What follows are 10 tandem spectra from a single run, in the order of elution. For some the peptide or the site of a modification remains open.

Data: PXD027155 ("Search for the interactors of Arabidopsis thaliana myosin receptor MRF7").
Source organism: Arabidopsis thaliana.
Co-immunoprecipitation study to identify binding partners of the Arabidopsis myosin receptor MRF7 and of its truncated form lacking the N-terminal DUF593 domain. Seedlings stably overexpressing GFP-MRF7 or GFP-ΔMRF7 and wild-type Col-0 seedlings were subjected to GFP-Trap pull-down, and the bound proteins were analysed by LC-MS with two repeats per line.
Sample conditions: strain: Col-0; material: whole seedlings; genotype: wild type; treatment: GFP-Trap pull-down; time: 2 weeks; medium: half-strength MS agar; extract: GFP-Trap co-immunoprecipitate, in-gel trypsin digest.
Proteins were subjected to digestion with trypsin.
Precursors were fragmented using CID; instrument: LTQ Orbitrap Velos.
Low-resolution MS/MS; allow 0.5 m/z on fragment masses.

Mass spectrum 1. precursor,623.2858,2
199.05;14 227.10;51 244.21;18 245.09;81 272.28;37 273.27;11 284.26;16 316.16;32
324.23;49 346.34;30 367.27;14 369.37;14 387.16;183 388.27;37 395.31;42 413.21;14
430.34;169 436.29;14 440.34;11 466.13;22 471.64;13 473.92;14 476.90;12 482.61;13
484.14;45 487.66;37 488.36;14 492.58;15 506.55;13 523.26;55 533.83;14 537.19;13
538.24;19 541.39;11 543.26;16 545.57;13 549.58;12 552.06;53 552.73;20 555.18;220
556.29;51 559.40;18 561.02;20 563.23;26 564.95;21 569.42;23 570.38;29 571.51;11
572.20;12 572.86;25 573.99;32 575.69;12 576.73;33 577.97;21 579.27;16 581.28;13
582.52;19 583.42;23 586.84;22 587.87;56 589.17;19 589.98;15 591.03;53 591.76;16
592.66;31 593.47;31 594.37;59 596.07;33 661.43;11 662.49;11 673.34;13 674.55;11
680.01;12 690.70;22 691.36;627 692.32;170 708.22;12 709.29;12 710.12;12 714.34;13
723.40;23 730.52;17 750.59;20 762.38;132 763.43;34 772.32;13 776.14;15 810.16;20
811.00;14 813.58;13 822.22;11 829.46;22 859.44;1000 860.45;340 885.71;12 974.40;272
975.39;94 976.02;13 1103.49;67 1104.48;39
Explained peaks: 523.26 (y5), 594.37 (y6), 691.36 (y7), 346.34 (y7^2), 762.38 (y8), 859.44 (y9), 430.34 (y9^2), 974.40 (y10), 1103.49 (y11), 587.87 (y12^2), 272.28 (b3), 387.16 (b4), 484.14 (b5), 555.18 (b6), 723.40 (b8), 245.09 (y2-NH3), 466.13 (b5-H2O), 388.27 (b4 iso1), 556.29 (b6 iso1), 692.32 (y7 iso1), 763.43 (y8 iso1), 860.45 (y9 iso1), 975.39 (y10 iso1), 1104.48 (y11 iso1)
Peptide call: AAEDPAPASSSS[Formyl]K, 50%; or AAEDPAPASS[Formyl]SSK, 20%; or AAEDPAPASSS[Formyl]SK, 20%
Localization is not certain.
Precursor neutral mass: 1244.557 Da

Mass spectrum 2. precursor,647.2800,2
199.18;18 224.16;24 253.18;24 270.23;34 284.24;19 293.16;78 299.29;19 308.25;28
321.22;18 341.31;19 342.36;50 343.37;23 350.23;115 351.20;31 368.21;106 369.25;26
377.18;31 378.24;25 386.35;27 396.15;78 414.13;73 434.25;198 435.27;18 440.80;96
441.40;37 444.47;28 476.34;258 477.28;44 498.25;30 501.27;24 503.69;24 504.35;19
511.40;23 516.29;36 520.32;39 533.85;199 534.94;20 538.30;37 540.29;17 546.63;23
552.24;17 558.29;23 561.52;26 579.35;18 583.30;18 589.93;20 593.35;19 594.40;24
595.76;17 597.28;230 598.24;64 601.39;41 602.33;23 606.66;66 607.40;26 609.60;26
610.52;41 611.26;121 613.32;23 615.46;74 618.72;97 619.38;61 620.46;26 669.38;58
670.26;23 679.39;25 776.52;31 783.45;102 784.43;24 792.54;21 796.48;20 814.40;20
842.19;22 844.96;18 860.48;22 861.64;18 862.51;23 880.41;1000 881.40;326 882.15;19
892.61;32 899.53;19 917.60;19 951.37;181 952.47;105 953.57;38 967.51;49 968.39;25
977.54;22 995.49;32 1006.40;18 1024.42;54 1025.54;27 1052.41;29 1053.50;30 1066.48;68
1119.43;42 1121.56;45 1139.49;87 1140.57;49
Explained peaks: 377.18 (y3), 434.25 (y4), 597.28 (y5), 783.45 (y6), 880.41 (y7), 440.80 (y7^2), 995.49 (y8), 1052.41 (y9), 1139.49 (y10), 618.72 (y11^2), 414.13 (b5), 860.48 (b8), 1119.43 (b11), 1121.56 (y10-H2O), 224.16 (b3-H2O), 396.15 (b5-H2O), 679.39 (b7-H2O), 435.27 (y4 iso1), 598.24 (y5 iso1), 784.43 (y6 iso1), 881.40 (y7 iso1), 1140.57 (y10 iso1)
Peptide call: GPSGS[Formyl]PWYGSDR, 60%; or GPS[Formyl]GSPWYGSDR, 25%
Localization is not certain.
Precursor neutral mass: 1292.545 Da

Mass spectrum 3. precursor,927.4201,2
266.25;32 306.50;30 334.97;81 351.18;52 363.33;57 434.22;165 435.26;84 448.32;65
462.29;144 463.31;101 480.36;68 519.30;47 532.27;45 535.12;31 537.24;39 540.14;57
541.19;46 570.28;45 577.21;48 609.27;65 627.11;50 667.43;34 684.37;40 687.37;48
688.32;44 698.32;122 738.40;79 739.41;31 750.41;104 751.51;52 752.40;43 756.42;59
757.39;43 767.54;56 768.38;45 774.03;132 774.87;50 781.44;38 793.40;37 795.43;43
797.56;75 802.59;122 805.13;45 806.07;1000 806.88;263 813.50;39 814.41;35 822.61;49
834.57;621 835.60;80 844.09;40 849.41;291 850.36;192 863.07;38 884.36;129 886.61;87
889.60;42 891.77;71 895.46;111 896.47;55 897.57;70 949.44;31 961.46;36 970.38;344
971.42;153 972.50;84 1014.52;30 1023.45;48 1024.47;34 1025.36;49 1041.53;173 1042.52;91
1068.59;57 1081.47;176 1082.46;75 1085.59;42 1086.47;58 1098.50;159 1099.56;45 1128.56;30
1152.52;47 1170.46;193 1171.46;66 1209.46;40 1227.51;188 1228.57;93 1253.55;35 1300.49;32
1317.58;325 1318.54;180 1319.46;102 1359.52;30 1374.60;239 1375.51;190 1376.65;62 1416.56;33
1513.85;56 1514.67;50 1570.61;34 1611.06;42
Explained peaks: 687.37 (y5), 970.38 (y7), 1098.50 (y8), 1227.51 (y9), 1374.60 (y10), 1570.61 (y12), 834.57 (y13^2), 480.36 (b5), 756.42 (b7), 884.36 (b8), 1081.47 (y8-NH3), 1209.46 (y9-H2O), 266.25 (b3-H2O), 462.29 (b5-H2O), 609.27 (b6-H2O), 738.40 (b7-H2O), 739.41 (b7-H2O iso1), 971.42 (y7 iso1), 1082.46 (y8-NH3 iso1), 1099.56 (y8 iso1), 1228.57 (y9 iso1), 1375.51 (y10 iso1)
Peptide call: EGPPVFEQPE[Carbamidomethyl]M[Oxidation]TYEK, 70%
Precursor neutral mass: 1852.826 Da

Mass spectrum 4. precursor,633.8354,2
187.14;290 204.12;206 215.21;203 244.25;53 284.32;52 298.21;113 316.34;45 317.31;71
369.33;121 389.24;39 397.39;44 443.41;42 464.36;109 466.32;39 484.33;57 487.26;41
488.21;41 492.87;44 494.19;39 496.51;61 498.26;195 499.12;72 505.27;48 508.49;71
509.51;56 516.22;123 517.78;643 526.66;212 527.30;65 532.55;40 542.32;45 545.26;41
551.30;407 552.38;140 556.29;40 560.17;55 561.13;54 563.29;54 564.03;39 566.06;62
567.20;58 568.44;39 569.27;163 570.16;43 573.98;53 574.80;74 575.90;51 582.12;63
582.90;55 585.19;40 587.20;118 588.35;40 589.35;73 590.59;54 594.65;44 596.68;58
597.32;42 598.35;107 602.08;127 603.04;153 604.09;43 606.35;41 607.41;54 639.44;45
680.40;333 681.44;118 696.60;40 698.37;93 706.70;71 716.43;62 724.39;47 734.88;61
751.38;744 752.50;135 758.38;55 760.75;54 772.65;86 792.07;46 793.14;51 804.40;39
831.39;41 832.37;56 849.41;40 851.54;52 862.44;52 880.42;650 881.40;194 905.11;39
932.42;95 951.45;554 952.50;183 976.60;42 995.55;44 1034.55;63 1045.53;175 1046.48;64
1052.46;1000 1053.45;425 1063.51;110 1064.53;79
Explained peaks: nothing assigned
Peptide call: unknown
Precursor neutral mass: 1265.656 Da

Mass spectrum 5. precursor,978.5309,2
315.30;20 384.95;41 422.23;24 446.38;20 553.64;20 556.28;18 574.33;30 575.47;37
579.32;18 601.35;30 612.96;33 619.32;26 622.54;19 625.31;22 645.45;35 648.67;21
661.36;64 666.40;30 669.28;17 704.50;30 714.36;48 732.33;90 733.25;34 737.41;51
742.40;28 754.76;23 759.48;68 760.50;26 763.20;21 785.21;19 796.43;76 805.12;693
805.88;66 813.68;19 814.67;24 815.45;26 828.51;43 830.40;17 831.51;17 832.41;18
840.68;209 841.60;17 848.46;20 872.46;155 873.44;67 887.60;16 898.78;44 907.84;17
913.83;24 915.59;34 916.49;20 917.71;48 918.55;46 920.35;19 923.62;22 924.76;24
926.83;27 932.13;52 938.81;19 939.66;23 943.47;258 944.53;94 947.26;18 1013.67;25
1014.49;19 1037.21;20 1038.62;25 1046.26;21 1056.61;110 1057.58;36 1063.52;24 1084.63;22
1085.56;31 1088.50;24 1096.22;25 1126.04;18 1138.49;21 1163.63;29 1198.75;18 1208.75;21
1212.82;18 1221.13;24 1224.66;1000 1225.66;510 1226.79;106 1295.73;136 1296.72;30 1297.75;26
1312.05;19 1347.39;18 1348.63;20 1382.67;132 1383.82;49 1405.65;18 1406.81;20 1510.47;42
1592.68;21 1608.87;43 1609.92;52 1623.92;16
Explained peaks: 645.45 (y5), 759.48 (y6), 872.46 (y7), 943.47 (y8), 1056.61 (y9), 1224.66 (y11), 612.96 (y11^2), 1295.73 (y12), 1608.87 (y15), 805.12 (y15^2), 840.68 (y16^2), 661.36 (b6), 732.33 (b7), 1084.63 (b11), 742.40 (y6-NH3), 1038.62 (y9-H2O), 714.36 (b7-H2O), 1382.67 (b14 or y13), 733.25 (b7 iso1), 760.50 (y6 iso1), 873.44 (y7 iso1), 944.53 (y8 iso1), 1057.58 (y9 iso1), 1225.66 (y11 iso1), 1296.72 (y12 iso1), 1609.92 (y15 iso1)
Peptide call: LYAPESAPALALNAQIE[Carbamidomethyl]K, 75%
Precursor neutral mass: 1955.047 Da

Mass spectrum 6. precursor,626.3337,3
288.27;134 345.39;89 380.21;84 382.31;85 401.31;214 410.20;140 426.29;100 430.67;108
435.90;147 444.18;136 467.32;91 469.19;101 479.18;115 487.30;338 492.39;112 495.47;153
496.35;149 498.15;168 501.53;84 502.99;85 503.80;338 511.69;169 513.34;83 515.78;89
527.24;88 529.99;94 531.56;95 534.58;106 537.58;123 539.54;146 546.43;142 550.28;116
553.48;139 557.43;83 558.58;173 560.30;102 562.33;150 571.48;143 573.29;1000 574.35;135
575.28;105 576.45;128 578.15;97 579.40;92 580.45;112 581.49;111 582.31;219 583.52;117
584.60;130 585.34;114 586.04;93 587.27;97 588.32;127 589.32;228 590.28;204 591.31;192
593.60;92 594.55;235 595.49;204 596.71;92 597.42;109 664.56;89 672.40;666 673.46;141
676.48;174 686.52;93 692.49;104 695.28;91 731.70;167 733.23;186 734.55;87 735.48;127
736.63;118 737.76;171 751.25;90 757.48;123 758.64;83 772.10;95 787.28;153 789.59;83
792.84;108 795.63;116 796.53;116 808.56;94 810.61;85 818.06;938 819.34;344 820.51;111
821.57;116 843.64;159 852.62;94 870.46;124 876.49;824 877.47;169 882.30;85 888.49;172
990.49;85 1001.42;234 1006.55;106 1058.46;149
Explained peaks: 288.27 (y2), 401.31 (y3), 573.29 (y4), 672.40 (y5), 819.34 (y6), 876.49 (y7), 495.47 (y8^2), 589.32 (y10^2), 789.59 (y13^2), 818.06 (y14^2), 787.28 (b7), 888.49 (b8), 1001.42 (b9), 1058.46 (b10), 529.99 (b10^2), 795.63 (b14^2), 574.35 (y4 iso1), 673.46 (y5 iso1), 820.51 (y6 iso1), 877.47 (y7 iso1)
Peptide call: LEGDRESTLGFVD[Carbamidomethyl]LLR, 75%
Precursor neutral mass: 1875.979 Da

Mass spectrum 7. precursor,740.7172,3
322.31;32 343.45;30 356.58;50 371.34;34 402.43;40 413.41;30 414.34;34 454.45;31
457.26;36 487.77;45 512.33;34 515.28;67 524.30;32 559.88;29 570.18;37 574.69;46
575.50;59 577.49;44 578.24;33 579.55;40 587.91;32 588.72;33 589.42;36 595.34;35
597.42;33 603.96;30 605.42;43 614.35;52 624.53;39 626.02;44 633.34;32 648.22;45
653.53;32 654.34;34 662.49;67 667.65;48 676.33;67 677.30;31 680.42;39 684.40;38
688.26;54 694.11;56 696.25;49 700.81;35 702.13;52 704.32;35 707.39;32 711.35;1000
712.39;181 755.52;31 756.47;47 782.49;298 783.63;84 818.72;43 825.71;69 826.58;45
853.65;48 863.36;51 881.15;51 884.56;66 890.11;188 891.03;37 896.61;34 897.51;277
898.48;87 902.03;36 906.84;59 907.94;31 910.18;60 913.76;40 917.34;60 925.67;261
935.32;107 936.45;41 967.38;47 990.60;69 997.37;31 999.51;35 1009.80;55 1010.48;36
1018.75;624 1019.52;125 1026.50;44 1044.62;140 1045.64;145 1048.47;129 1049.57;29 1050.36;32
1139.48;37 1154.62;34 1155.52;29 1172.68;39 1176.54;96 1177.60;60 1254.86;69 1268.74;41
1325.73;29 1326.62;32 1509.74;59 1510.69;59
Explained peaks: 515.28 (y4), 614.35 (y5), 711.35 (y6), 782.49 (y7), 897.51 (y8), 1044.62 (y9), 1172.68 (y10), 890.11 (y15^2), 925.67 (y16^2), 1018.75 (y18^2), 570.18 (b6), 707.39 (b7), 935.32 (b9), 1048.47 (b10), 1176.54 (b11), 1509.74 (b14), 917.34 (b9-H2O), 712.39 (y6 iso1), 783.63 (y7 iso1), 898.48 (y8 iso1), 936.45 (b9 iso1), 1049.57 (b10 iso1), 1177.60 (b11 iso1), 1510.69 (b14 iso1)
Peptide call: ALGEAQDDILQFDAPVLINR, carrying a sodium ion in place of a proton (+21.982 Da) at an undetermined site, 90%
Precursor neutral mass: 2219.130 Da

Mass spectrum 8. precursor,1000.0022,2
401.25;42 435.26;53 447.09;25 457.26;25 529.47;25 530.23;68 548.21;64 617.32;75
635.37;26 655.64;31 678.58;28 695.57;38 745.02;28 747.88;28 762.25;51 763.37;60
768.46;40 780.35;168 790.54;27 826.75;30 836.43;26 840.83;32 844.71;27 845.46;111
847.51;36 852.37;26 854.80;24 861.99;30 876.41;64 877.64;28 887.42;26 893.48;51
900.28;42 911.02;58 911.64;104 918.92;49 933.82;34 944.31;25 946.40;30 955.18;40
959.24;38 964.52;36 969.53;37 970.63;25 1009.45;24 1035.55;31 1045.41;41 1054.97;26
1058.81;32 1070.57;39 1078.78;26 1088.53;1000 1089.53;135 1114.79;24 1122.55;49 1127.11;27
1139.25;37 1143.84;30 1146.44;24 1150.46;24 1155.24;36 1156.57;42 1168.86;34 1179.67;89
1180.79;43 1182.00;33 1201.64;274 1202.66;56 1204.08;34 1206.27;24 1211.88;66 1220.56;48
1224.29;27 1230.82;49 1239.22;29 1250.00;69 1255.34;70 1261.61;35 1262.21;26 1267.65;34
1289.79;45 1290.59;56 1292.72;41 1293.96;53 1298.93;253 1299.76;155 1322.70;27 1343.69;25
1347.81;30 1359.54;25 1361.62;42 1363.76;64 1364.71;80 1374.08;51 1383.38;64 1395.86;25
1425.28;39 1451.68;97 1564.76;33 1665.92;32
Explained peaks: 763.37 (y7), 876.41 (y8), 1088.53 (y10), 1201.64 (y11), 1364.71 (y12), 1451.68 (y13), 1564.76 (y14), 1665.92 (y15), 435.26 (b3), 548.21 (b4), 635.37 (b5), 1070.57 (y10-H2O), 617.32 (b5-H2O), 780.35 (b6-H2O), 893.48 (b7-H2O), 1089.53 (y10 iso1), 1202.66 (y11 iso1)
Peptide call: [Carbamidomethyl]-FETLSYLPDLTDSELAK, 50%; or FE[Carbamidomethyl]TLSYLPDLTDSELAK, 20%
Localization is not certain.
Precursor neutral mass: 1997.990 Da

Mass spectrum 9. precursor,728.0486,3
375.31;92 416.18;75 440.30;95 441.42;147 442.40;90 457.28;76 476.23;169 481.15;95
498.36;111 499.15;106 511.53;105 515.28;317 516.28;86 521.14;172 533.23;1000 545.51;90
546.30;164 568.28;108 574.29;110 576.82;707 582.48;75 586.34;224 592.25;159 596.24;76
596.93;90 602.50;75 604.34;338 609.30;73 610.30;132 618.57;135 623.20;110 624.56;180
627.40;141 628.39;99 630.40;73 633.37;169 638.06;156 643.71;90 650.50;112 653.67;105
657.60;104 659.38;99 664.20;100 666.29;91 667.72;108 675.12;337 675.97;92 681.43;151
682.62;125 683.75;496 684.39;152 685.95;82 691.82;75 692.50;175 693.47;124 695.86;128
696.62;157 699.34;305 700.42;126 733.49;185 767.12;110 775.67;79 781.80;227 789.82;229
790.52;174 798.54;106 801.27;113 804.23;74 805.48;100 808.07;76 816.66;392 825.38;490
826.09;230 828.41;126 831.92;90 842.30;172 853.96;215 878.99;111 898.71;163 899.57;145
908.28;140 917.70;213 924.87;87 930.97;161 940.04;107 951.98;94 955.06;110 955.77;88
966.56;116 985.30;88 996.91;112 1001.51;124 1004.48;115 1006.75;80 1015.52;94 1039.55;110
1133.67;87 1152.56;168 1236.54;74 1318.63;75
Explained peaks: 375.31 (y3), 476.23 (y4), 533.23 (y5), 604.34 (y6), 816.66 (y8), 917.70 (y9), 966.56 (y18^2), 1039.55 (b9), 1152.56 (b10), 576.82 (b10^2), 633.37 (b11^2), 683.75 (b12^2), 733.49 (b13^2), 825.38 (b15^2), 853.96 (b16^2), 940.04 (b18^2), 1004.48 (b19^2), 586.34 (y6-H2O), 675.12 (b12-H2O^2)
Peptide call: HLSD[Carbamidomethyl]PFGNNLLTVIAGTAER, 35%; or [Carbamidomethyl]-HLSDPFGNNLLTVIAGTAER, 20%; or H[Carbamidomethyl]LSDPFGNNLLTVIAGTAER, 15%
Localization is not certain.
Precursor neutral mass: 2181.124 Da

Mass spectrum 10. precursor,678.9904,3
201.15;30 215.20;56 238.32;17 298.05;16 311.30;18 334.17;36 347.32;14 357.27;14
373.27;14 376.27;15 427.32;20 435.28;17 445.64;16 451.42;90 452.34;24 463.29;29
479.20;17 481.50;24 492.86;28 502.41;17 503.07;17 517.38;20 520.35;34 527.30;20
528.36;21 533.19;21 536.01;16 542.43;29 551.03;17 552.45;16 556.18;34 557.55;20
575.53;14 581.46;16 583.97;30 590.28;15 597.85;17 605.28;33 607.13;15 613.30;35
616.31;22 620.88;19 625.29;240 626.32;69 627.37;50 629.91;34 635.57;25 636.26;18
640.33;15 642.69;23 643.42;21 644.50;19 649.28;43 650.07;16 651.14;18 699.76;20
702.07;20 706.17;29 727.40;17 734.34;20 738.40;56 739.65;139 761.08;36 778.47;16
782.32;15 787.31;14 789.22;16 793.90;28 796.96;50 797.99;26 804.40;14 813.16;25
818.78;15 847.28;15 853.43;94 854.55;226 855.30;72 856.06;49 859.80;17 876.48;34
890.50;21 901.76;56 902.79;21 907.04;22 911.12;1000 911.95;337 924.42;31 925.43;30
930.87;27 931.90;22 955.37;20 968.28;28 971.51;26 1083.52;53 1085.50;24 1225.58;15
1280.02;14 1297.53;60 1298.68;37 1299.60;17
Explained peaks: 451.42 (y3), 625.29 (y4), 738.40 (y5), 853.43 (y6), 427.32 (y6^2), 924.42 (y7), 739.65 (y11^2), 796.96 (y12^2), 854.55 (y13^2), 911.12 (y14^2), 215.20 (b2), 1297.53 (b11), 649.28 (b11^2), 930.87 (b15^2), 452.34 (y3 iso1), 626.32 (y4 iso1), 1298.68 (b11 iso1)
Peptide call: TIIDDFKDYADLC[Propionamide]FER, 90%
Precursor neutral mass: 2033.949 Da | Stretches of unproven order: T1-I2, F6-Y9, F14-E15